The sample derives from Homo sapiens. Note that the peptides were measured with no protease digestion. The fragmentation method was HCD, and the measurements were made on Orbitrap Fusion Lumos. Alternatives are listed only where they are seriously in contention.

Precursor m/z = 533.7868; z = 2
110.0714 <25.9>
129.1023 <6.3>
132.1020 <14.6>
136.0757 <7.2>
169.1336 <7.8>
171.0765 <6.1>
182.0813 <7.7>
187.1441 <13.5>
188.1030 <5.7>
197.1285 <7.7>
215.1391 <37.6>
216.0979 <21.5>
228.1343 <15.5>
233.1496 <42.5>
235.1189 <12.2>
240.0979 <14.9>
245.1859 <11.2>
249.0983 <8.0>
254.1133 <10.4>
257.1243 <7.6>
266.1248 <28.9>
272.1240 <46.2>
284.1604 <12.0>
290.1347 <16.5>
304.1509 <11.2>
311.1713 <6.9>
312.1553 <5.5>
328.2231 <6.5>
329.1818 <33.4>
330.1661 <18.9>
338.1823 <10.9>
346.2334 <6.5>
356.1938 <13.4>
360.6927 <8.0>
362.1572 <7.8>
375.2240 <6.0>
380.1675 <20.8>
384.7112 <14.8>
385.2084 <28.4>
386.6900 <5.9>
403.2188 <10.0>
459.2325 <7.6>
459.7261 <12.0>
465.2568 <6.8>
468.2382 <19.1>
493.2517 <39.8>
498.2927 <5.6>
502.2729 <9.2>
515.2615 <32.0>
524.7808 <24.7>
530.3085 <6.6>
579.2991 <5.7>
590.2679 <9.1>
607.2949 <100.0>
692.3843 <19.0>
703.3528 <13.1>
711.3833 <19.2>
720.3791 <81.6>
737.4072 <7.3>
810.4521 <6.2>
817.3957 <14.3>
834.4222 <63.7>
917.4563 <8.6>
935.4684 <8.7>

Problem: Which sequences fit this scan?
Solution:
1. HQNLNLNTL (confidence 99%)

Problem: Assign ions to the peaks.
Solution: 110.0714 (imm. H) | 132.1020 (y1) | 188.1030 (int NT-CO) | 215.1391 (y2-H2O) | 216.0979 (int NT) | 228.1343 (int NL) | 233.1496 (y2) | 249.0983 (b2-NH3) | 266.1248 (b2) | 304.1509 (b5^2) | 329.1818 (y3-H2O) | 330.1661 (y3-NH3) | 356.1938 (int QNL) | 360.6927 (b6^2) | 362.1572 (b3-H2O) | 380.1675 (b3) | 459.2325 (b8-H2O^2) | 459.7261 (b8-NH3^2) | 465.2568 (a4) | 468.2382 (b8^2) | 493.2517 (b4) | 524.7808 (prec-H2O^2) | 579.2991 (a5) | 590.2679 (b5-NH3) | 607.2949 (b5) | 692.3843 (a6) | 703.3528 (b6-NH3) | 720.3791 (b6) | 817.3957 (b7-NH3) | 834.4222 (b7) | 917.4563 (b8-H2O) | 935.4684 (b8)

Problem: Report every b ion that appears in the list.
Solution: b2, b3, b4, b5, b6, b7 and b8.

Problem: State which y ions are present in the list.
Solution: y1 and y2.

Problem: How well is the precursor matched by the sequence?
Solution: The calculated value is m/z 533.7856, and the resulting error is +2.2 ppm.